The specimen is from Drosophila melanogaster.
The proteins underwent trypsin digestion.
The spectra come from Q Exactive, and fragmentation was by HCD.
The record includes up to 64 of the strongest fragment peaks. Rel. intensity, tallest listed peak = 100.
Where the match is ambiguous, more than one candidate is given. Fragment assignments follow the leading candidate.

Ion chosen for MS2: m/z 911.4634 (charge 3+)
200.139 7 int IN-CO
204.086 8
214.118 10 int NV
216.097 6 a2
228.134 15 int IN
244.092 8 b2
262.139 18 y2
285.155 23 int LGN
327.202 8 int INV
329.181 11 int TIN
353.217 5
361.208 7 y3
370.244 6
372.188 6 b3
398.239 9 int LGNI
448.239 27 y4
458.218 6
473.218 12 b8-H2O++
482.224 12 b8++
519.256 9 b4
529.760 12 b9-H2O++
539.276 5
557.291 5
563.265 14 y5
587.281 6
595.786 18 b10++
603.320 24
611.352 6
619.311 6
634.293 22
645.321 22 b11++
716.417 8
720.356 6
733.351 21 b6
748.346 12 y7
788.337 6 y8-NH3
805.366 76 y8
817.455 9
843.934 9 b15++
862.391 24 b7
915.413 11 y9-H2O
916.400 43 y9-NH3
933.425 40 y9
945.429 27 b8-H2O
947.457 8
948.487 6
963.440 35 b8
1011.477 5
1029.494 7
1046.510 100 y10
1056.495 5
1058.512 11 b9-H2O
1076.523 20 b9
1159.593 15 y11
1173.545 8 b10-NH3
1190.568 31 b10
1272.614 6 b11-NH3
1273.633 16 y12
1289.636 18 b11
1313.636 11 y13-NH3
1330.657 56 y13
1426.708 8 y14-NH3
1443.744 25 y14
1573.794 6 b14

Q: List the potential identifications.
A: NEKFDVETINVLGNIIQGNADSVDK [0.99]

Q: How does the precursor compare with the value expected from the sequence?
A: A theoretical m/z of 911.4628 puts the error at +0.7 ppm.

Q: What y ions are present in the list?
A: y2, y3, y4, y5, y7, y8, y9, y10, y11, y12, y13 and y14.

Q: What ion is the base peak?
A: m/z 1046.510 represents y10, namely the last 10 residues (IQGNADSVDK), charge 1+.

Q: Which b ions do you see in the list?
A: b2, b3, b4, b6, b7, b8, b9, b10, b11, b14 and b15.